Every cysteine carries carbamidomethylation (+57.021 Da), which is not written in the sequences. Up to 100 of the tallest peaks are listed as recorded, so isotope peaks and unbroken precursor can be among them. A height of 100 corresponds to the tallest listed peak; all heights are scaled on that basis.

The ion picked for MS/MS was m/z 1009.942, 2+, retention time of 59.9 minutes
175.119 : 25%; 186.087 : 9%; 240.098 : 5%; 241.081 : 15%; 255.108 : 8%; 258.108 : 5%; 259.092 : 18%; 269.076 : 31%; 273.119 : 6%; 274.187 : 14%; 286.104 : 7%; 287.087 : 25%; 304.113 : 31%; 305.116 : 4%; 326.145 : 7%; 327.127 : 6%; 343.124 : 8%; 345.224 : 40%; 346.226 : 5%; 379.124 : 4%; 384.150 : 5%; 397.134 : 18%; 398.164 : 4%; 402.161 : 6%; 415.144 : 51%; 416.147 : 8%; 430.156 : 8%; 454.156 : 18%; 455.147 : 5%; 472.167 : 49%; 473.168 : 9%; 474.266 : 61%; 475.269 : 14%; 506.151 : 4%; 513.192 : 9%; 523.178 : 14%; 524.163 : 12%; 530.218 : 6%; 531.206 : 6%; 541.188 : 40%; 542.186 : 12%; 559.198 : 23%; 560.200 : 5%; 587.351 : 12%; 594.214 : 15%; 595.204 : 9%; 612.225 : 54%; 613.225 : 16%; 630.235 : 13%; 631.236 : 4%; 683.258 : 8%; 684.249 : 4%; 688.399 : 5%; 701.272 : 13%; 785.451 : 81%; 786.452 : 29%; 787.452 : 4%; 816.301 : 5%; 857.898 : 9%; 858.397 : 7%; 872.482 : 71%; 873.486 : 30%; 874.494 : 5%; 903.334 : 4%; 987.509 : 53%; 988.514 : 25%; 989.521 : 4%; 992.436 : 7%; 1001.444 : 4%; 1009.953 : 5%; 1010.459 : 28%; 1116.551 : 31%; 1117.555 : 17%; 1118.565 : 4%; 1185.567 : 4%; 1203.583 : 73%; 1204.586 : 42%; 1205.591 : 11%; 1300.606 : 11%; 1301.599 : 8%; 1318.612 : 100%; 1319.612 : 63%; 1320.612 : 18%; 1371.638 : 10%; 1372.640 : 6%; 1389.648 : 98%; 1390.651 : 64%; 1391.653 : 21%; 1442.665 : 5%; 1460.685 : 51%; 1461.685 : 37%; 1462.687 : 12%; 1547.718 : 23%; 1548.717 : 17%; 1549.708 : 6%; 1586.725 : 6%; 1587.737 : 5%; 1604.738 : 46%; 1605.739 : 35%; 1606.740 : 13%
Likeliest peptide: [Acetyl]-DEQGSAADSEDSPTIEAVR, more likely than not
Neutral mass: 2017.869 Da
Marked peaks:
175.119	y1
186.087	internal-QG
240.098	internal-EQ-H2O
255.108	internal-QGS-H2O
258.108	internal-EQ
259.092	a2
269.076	b2-H2O
273.119	internal-QGS
274.187	y2
287.087	b2
345.224	y3
346.226	y3 iso1
397.134	b3-H2O
402.161	internal-EQGS
415.144	b3
416.147	b3 iso1
454.156	b4-H2O
472.167	b4
473.168	b4 iso1
474.266	y4
475.269	y4 iso1
531.206	a5
541.188	b5-H2O
559.198	b5
560.200	b5 iso1
587.351	y5
612.225	b6-H2O
613.225	b6-H2O iso1
630.235	b6
631.236	b6 iso1
683.258	b7-H2O
684.249	b7-NH3
688.399	y6
701.272	b7
785.451	y7
786.452	y7 iso1
787.452	y7 iso2
816.301	b8
857.898	y17-H2O++
858.397	y17-H2O++ iso1
872.482	y8
873.486	y8 iso1
874.494	y8 iso2
903.334	b9
987.509	y9
988.514	y9 iso1
989.521	y9 iso2
1116.551	y10
1117.555	y10 iso1
1118.565	y10 iso2
1185.567	y11-H2O
1203.583	y11
1204.586	y11 iso1
1205.591	y11 iso2
1300.606	y12-H2O
1301.599	y12-H2O iso1
1318.612	y12
1319.612	y12 iso1
1320.612	y12 iso2
1371.638	y13-H2O
1372.640	y13-H2O iso1
1389.648	y13
1390.651	y13 iso1
1391.653	y13 iso2
1442.665	y14-H2O
1460.685	y14
1461.685	y14 iso1
1462.687	y14 iso2
1547.718	y15
1548.717	y15 iso1
1549.708	y15 iso2
1586.725	y16-H2O
1587.737	y16-H2O iso1
1604.738	y16
1605.739	y16 iso1
1606.740	y16 iso2

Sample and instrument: organism=Mus musculus. The sample: strain: C57BL/6; material: jejunum enterocytes. Digestion of the proteins employed trypsin. The peptide ions were fragmented by HCD.